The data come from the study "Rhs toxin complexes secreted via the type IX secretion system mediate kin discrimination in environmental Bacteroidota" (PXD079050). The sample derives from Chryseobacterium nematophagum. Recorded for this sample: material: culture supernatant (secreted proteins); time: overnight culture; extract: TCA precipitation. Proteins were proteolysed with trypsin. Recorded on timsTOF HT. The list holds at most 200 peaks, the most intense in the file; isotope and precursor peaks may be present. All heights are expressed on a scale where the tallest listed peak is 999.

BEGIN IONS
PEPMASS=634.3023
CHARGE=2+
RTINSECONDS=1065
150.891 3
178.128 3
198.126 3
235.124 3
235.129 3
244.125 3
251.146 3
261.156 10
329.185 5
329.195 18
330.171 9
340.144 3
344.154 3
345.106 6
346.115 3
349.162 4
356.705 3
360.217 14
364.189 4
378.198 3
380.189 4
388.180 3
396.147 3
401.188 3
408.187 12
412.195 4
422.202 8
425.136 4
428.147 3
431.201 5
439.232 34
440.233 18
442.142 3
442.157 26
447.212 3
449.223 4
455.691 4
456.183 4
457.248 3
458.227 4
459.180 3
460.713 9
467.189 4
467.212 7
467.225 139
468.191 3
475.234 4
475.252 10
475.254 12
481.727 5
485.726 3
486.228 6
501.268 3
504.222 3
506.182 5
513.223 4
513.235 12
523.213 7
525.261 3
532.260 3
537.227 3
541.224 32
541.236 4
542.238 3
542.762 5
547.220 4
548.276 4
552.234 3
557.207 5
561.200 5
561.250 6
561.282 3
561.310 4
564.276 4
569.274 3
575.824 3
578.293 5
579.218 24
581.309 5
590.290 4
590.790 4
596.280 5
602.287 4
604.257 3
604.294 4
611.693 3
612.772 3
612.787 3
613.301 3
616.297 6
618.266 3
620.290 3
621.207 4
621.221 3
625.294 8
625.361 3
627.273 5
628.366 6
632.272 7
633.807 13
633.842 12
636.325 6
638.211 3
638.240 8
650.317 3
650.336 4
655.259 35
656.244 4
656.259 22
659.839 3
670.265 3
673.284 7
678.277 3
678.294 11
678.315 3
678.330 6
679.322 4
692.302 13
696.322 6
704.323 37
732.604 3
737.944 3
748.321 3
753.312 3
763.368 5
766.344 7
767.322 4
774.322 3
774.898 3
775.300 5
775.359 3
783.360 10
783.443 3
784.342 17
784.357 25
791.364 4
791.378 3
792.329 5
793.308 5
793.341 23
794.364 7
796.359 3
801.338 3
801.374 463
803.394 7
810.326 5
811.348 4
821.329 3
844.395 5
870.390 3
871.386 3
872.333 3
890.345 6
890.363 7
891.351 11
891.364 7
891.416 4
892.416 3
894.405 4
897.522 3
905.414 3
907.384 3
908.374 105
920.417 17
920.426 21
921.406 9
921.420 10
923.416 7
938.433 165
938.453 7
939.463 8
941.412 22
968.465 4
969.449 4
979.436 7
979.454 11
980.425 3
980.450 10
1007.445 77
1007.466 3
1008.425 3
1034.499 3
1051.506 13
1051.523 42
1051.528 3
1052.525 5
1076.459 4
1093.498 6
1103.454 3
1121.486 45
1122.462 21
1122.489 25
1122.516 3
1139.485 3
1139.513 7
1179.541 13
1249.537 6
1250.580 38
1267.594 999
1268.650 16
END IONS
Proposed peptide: SEIHPNDDVNK - 0.99
Modified residues: none; Formula: C52H82N16O21; Share of listed intensity explained: 72%; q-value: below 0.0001; From protein: Fumarate hydratase class II (fumC, A0A3M7LEN2); Location: 126-136; Precursor neutral mass: 1266.590 Da; Order taken from the database: S1-E2
Assignments:
m/z 1267.594: p
m/z 801.374: y7
m/z 938.433: y8
m/z 467.225: b4
m/z 908.374: b8
m/z 1007.445: b9
m/z 1121.486: b10
m/z 1051.523: y9
m/z 704.323: y6
m/z 439.232: a4
m/z 541.224: internal-PNDDV
m/z 442.157: internal-PNDD
m/z 1122.489: b10 M+1
m/z 793.341: b7
m/z 920.426: y8-H2O
m/z 440.233: a4 M+1
m/z 784.342: y7-NH3
m/z 475.254: y4
m/z 979.454: a9
m/z 891.351: b8-NH3
m/z 261.156: y2
m/z 980.450: a9 M+1
m/z 783.360: y7-H2O
m/z 921.406: y8-NH3
m/z 460.713: y8-H2O 2+
m/z 625.294: p-H2O 2+
m/z 890.363: b8-H2O
m/z 891.364: b8-H2O M+1
m/z 345.106: internal-NDD
m/z 561.250: b10 2+
m/z 1093.498: a10
m/z 1052.525: y9 M+1
m/z 564.276: b5
m/z 458.227: y4-NH3
m/z 349.162: internal-HPN
m/z 344.154: y6-NH3 2+
m/z 678.315: b6
m/z 401.188: y7 2+
m/z 504.222: b9 2+
m/z 1034.499: y9-NH3